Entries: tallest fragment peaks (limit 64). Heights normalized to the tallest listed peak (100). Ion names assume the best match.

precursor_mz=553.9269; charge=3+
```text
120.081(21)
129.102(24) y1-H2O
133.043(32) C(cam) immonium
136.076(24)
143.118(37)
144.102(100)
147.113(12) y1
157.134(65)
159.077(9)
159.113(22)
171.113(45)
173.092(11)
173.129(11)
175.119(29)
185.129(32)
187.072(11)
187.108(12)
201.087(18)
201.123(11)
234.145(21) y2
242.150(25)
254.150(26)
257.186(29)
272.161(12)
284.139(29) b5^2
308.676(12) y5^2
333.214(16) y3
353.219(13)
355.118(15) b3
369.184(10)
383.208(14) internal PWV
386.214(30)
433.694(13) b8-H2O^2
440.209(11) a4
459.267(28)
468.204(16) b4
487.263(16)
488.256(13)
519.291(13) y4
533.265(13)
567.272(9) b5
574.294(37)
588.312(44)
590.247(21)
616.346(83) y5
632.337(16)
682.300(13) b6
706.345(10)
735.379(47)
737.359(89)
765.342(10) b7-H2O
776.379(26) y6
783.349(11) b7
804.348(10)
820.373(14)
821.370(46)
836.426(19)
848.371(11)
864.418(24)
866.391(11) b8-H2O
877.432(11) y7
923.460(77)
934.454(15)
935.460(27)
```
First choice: GC(cam)HIVDTTC(cam)PWVSK
Assignment confidence: confident
Molecular formula: C71H110N20O22S2; Theoretical neutral mass: 1658.7545 Da; Matched intensity: 25%; Backbone bonds with an ion: 11 of 13; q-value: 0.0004; Precursor neutral mass: 1658.759 Da

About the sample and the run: Proteins were digested with trypsin. MS instrument: Q Exactive | fragmentation: HCD.